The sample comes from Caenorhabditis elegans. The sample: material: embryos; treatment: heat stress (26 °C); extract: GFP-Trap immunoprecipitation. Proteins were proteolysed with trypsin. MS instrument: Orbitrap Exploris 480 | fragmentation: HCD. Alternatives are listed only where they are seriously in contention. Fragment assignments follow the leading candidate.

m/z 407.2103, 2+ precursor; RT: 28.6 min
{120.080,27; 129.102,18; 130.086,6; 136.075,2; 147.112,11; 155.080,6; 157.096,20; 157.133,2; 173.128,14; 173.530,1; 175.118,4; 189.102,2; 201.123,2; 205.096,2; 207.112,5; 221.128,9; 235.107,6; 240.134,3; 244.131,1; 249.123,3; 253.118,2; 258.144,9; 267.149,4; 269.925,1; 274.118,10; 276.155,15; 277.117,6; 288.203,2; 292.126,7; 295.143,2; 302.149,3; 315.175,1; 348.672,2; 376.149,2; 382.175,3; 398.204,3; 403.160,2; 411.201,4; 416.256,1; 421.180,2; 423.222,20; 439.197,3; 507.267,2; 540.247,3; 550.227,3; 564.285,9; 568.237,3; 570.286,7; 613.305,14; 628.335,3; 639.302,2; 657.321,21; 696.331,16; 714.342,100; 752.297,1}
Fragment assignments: {"y6": 714.342, "Imm-F": 120.080, "y5": 657.321, "b2": 157.096, "y3": 423.222, "a2": 129.102, "y6-H2O": 696.331, "y2": 276.155, "y1": 147.112, "int GSF-H2O": 274.118, "y2-H2O": 258.144, "y4": 570.286, "int GSF": 292.126, "int FE": 277.117, "int SF": 235.107, "y1-NH3": 130.086, "int SF-CO": 207.112, "int FF-CO": 267.149, "int GSFF": 439.197, "int SFF": 382.175, "precursor-H2O²⁺": 398.204, "int FE-CO": 249.123, "y6-H2O²⁺": 348.672, "int FF": 295.143, "b3": 244.131}
Peptide: VGSFFEK - 99%
PTMs: none
Chemical formula: C39H56N8O11
Precursor mass error: -1.0 ppm
Matched intensity: 75%
Cleavages seen: 6 of 6
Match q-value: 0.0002
Species: Caenorhabditis elegans